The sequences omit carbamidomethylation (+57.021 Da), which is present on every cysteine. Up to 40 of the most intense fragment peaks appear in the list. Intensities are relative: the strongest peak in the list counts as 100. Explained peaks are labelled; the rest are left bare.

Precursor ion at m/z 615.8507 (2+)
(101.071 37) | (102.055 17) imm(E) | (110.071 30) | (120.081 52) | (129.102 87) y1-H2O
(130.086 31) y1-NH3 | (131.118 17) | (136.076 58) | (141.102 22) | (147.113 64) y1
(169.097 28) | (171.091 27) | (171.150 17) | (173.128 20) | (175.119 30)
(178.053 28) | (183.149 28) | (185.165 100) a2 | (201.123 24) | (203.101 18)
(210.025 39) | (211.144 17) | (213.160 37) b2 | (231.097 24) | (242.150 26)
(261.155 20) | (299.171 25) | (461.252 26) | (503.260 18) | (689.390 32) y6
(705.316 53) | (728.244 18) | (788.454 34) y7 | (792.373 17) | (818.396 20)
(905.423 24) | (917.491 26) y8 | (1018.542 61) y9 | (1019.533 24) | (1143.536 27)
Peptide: LVTEVESNLVK
Estimated confidence: very high, 99%
Theoretical neutral mass: 1229.6867 Da
Share of listed intensity explained: 37%
Cleavages seen: 5 of 10
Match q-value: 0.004
Stretches of unproven order: L1-V2, E6-V10

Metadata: Digestion was done with trypsin. Where isotope peaks gave a fragment's charge, it was converted to its singly charged m/z.